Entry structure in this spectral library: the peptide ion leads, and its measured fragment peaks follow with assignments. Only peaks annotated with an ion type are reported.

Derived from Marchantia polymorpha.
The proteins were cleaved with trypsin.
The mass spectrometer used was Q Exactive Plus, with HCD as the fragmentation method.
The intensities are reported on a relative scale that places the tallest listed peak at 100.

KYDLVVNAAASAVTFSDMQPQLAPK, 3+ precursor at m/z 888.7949
120.081	39 imm. F;
129.102	27 y1-H2O;
147.112	21 y1;
226.118	24 int. QP;
226.153	11 y2-H2O;
244.165	89 y2;
315.201	62 y3;
339.202	22 int. PQL;
410.239	28 int. PQLA;
452.249	19 b8^2+;
487.768	22 b9^2+;
523.284	13 b10^2+;
557.797	27 b11-H2O^2+;
566.800	14 b11^2+;
593.316	24 b12-H2O^2+;
619.344	21 b5;
653.396	100 y6;
693.376	11 b14-H2O^2+;
702.381	17 b14^2+;
718.411	19 b6;
764.432	12 y7-NH3;
903.490	19 b8;
912.492	20 y8;
974.531	18 b9;
1027.522	26 y9;
1045.565	19 b10;
1114.558	59 y10;
1203.630	27 b12;
1261.621	26 y11;
1302.699	20 b13;
1362.666	35 y12
Chance of being right: 99%